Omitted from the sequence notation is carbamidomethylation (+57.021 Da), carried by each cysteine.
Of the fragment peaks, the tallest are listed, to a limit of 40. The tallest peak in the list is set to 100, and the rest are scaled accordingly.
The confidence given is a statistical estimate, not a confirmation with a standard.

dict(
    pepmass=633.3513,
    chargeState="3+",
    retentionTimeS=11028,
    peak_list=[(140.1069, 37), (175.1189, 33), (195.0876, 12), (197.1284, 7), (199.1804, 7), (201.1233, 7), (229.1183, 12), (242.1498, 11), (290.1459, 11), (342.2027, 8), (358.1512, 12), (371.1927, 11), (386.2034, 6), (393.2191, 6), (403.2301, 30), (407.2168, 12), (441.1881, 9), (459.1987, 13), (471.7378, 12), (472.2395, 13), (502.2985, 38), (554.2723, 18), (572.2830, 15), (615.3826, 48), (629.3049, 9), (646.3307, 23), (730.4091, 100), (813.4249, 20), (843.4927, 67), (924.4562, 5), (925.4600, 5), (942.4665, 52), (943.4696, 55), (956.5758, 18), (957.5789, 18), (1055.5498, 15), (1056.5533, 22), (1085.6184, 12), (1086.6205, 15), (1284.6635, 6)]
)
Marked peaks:
- 175.1189: y1
- 290.1459: y2
- 403.2301: y3
- 502.2985: y4
- 615.3826: y5
- 730.4091: y6
- 843.4927: y7
- 956.5758: y8
- 1085.6184: y9
- 195.0876: b2
- 358.1512: b3
- 459.1987: b4
- 572.2830: b5
- 629.3049: b6
- 813.4249: b7
- 407.2168: b7++
- 942.4665: b8
- 471.7378: b8++
- 1055.5498: b9
- 386.2034: y3-NH3
- 441.1881: b4-H2O
- 554.2723: b5-H2O
- 924.4562: b8-H2O
- 201.1233: int ID-CO
- 229.1183: int ID
- 242.1498: int GK[Propionyl]
- 342.2027: int IID
- 371.1927: int GK[Propionyl]E
- 472.2395: b8++ M+1
- 925.4600: b8-H2O M+1
- 943.4696: b8 M+1
- 957.5789: y8 M+1
- 1086.6205: y9 M+1
Leading candidate: GHYTIGK[Propionyl]EIIDLVLDR - 0.90
Modified residues: propionylation on K7
Elemental formula: C86H140N22O26
Theoretical neutral mass: 1897.0309 Da
Precursor mass error: +0.6 ppm
Share of listed intensity explained: 87%
Stretches of unproven order: G1-H2

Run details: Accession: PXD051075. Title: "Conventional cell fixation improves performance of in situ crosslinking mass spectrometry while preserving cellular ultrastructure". Species listed for the study: Escherichia coli and Homo sapiens. The study tests whether pre-fixing cells with 4% formaldehyde, optionally followed by Triton X-100 permeabilization, preserves cell structure and improves in situ protein labeling and crosslinking for crosslinking mass spectrometry. These runs are monovalent NHS-ester labeling experiments in A549 lung carcinoma cells, comparing live cells with formaldehyde-fixed and fixed plus permeabilized cells, to measure the percent of the proteome labeled. Digest: trypsin. The fragmentation method was HCD, and the measurements were made on Orbitrap Eclipse.